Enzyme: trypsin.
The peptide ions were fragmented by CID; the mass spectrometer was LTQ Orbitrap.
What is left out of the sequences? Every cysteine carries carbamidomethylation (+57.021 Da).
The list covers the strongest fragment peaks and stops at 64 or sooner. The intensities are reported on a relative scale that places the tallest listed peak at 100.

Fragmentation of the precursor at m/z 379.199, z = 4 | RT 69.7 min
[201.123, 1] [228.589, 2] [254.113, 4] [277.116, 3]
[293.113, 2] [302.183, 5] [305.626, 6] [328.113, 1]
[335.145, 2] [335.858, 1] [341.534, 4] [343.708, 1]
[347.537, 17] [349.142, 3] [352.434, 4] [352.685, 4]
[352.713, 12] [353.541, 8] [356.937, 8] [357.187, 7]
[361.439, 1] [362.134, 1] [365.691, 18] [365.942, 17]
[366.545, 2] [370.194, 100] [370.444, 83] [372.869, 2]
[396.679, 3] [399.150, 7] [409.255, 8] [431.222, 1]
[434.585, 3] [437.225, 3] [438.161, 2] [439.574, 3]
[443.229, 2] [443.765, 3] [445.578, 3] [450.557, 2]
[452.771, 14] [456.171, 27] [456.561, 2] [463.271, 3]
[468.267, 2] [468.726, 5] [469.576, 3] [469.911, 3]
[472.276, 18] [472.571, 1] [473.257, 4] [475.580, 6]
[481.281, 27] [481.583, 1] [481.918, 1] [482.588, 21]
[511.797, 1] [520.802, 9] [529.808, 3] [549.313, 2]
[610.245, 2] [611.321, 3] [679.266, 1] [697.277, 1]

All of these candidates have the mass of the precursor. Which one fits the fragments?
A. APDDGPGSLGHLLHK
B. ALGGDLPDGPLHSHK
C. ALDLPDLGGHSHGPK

Option A. Totals of matched b and y ions: 13 for A, 2 for B and 2 for C.

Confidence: 99%
Fragment assignments: {"352.713": "y6^2", "409.255": "y7^2", "452.771": "y8^2", "302.183": "y8^3", "481.281": "y9^2", "529.808": "y10^2", "353.541": "y10^3", "481.583": "y14^3", "361.439": "y14^4", "399.150": "b4", "456.171": "b5", "610.245": "b7", "697.277": "b8", "456.561": "b14^3", "443.765": "y8-H2O^2", "472.276": "y9-H2O^2", "520.802": "y10-H2O^2", "549.313": "y11-H2O^2", "438.161": "b5-H2O", "679.266": "b8-H2O", "328.113": "int(PDD)", "481.918": "y14^3 iso1"}